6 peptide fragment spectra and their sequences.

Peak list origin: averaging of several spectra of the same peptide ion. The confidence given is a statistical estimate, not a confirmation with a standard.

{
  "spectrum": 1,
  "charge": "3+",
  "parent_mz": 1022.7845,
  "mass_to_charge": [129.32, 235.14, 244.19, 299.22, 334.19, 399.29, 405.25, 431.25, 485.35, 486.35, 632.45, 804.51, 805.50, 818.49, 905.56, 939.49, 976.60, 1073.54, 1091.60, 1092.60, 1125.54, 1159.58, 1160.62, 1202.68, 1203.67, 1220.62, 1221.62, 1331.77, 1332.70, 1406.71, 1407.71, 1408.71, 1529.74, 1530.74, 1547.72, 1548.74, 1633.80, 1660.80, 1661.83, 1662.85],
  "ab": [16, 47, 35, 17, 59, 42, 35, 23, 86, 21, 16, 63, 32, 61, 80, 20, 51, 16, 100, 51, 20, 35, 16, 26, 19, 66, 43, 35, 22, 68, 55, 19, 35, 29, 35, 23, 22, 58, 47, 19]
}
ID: DFAAWARPEDGDESIWEDATDGFSPGPK (0.99)
Chemical formula: C136H188N34O48
Calculated mass: 3065.3315 Da
Bond coverage: 14 of 27
Fragment annotation: 129.32: y1-H2O, 235.14: a2, 244.19: y2, 334.19: b3, 405.25: b4, 485.35: y5, 486.35: y5 M+1, 632.45: y6, 804.51: y8, 805.50: y8 M+1, 818.49: b7, 905.56: y9, 976.60: y10, 1073.54: y11-H2O, 1091.60: y11, 1092.60: y11 M+1, 1159.58: b10, 1160.62: b10 M+1, 1202.68: y12-H2O, 1203.67: y12-H2O M+1, 1220.62: y12, 1221.62: y12 M+1, 1331.77: y24^2, 1406.71: y13, 1407.71: y13 M+1, 1529.74: b14-H2O, 1530.74: b14-H2O M+1, 1547.72: b14, 1548.74: b14 M+1, 1660.80: b15, 1661.83: b15 M+1

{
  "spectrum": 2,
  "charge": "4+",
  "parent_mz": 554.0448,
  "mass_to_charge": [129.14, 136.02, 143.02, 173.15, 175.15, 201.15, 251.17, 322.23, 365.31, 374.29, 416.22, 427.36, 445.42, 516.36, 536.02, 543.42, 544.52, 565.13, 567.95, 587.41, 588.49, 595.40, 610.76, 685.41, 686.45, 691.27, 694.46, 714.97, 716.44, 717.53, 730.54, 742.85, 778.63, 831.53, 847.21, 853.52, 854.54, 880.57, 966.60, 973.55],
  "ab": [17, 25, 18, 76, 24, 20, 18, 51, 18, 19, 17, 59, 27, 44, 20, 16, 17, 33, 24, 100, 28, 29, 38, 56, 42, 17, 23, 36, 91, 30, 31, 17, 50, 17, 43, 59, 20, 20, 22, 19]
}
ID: AAQLHHALYELLHEAAAAQR (0.99)
Chemical formula: C98H153N31O28
Calculated mass: 2212.1501 Da
Bond coverage: 15 of 19
Fragment annotation: 136.02: immonium Y, 143.02: b2, 175.15: y1, 365.31: b7^2, 374.29: y3, 427.36: y4-H2O or y8^2, 445.42: y4, 516.36: y5, 543.42: b14^3, 565.13: y15^3, 567.95: b10^2, 587.41: y6, 588.49: y6 M+1, 610.76: y16^3, 691.27: y18^3, 714.97: y19^3, 716.44: y7, 717.53: y7 M+1, 742.85: y13^2, 778.63: y14^2, 847.21: y15^2, 853.52: y8, 854.54: y8 M+1, 966.60: y9

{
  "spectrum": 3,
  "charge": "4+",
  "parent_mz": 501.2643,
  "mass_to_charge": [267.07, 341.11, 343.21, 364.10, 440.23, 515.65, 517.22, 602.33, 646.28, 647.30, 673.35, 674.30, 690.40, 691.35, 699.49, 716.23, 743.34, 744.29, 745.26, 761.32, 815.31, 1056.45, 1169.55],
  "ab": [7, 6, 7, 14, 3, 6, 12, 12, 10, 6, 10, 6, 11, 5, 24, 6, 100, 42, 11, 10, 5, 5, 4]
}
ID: EAGIPHEVLNAKPENVER (0.90)
Chemical formula: C86H140N26O29
Calculated mass: 2001.0280 Da
Bond coverage: 6 of 17
Fragment annotation: 343.21: a4, 440.23: a5, 517.22: y4, 646.28: y5, 690.40: y12-H2O^2, 699.49: y12^2, 716.23: b7-H2O, 743.34: y6, 744.29: y6 M+1, 815.31: b8-H2O, 1056.45: y9, 1169.55: y10

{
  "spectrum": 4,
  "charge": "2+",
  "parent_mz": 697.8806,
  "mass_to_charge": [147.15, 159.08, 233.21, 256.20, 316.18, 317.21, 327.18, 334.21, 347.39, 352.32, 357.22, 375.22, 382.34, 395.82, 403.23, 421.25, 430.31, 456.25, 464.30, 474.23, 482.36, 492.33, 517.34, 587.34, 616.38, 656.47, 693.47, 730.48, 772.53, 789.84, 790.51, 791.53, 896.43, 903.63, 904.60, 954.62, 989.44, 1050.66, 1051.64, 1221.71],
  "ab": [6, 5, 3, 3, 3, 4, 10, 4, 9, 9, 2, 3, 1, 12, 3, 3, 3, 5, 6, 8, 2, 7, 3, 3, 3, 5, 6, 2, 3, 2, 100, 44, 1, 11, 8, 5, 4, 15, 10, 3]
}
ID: ASSVFIPHGPGAVR (0.90)
Chemical formula: C63H99N19O17
Calculated mass: 1393.7466 Da
Bond coverage: 6 of 13
Fragment annotation: 159.08: b2, 256.20: y2-H2O, 317.21: a4, 327.18: b4-H2O, 347.39: y7^2, 395.82: y8^2, 464.30: a5, 474.23: b5-H2O, 482.36: y5-NH3, 492.33: b5, 587.34: b6-H2O, 693.47: y7, 772.53: y8-H2O, 790.51: y8, 791.53: y8 M+1, 896.43: b9, 903.63: y9, 904.60: y9 M+1, 1050.66: y10, 1051.64: y10 M+1

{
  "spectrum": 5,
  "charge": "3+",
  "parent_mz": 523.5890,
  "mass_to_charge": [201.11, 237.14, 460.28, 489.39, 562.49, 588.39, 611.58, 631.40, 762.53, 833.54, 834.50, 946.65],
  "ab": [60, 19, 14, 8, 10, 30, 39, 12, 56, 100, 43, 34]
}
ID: AEFDC(cam)LALEHHVK (0.90)
Chemical formula: C69H105N19O21S
Calculated mass: 1567.7453 Da
Bond coverage: 5 of 12
Fragment annotation: 201.11: b2, 611.58: y10^2, 631.40: y5-H2O, 762.53: y6, 833.54: y7, 834.50: y7 M+1, 946.65: y8

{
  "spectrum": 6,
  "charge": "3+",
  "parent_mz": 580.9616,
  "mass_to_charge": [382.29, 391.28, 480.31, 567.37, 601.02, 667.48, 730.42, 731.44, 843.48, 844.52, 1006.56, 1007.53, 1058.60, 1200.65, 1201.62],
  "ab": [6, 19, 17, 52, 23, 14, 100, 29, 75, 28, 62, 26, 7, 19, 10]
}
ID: DTKPVGHYLYSSAFR (0.90)
Chemical formula: C80H117N21O23
Calculated mass: 1739.8631 Da
Bond coverage: 7 of 14
Fragment annotation: 382.29: y9^3, 480.31: y4, 567.37: y5, 601.02: y10^2, 730.42: y6, 731.44: y6 M+1, 843.48: y7, 844.52: y7 M+1, 1006.56: y8, 1007.53: y8 M+1, 1200.65: y10, 1201.62: y10 M+1

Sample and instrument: The origin of the sample is Zea mays. Fragmentation = HCD. Fragment masses are of low resolution, good to about 0.5 m/z.